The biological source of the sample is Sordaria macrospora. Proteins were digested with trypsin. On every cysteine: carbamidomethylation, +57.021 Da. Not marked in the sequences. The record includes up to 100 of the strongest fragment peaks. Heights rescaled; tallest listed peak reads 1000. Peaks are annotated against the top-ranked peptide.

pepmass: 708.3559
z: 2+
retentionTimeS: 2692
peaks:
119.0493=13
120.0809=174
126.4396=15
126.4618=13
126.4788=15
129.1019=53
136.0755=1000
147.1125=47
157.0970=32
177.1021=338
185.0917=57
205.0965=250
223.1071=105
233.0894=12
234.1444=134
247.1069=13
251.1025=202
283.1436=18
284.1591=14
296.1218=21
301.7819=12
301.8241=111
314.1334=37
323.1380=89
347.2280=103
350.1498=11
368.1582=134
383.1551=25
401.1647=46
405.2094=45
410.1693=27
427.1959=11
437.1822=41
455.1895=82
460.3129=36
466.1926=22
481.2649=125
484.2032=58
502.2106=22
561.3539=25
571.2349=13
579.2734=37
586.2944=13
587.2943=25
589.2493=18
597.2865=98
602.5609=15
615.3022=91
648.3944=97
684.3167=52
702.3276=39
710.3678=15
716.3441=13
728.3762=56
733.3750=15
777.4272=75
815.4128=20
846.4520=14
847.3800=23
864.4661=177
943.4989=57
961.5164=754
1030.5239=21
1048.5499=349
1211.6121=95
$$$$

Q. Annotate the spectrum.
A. y1 = 147.1125; y2 = 234.1444; y3 = 347.2280; y4 = 460.3129; y5 = 561.3539; y6 = 648.3944; y7 = 777.4272; y8 = 864.4661; y9 = 961.5164; y9^2 = 481.2649; y10 = 1048.5499; y11 = 1211.6121; b2 = 205.0965; b3 = 368.1582; b4 = 455.1895; y1-H2O = 129.1019; y8-H2O = 846.4520; y9-H2O = 943.4989; b3-H2O = 350.1498; b4-H2O = 437.1822; a2 = 177.1021; a4 = 427.1959; internal SP-CO = 157.0970; internal SP = 185.0917; internal YS-CO = 223.1071; internal YS-H2O = 233.0894; internal YS = 251.1025; internal PSE-H2O = 296.1218; internal PSE = 314.1334; internal SPSE = 401.1647; internal PSEST = 502.2106; imm. F = 120.0809; imm. Y = 136.0755

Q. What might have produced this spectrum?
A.
1) GFYSPSESTIISK (confidence 99%)

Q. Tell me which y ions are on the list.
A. y1, y2, y3, y4, y5, y6, y7, y8, y9, y10 and y11.

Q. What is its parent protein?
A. NodB homology domain-containing protein (SMACR_07191, A0A8S8ZTM7), residues 550 to 562.

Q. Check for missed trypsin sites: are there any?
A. There are none.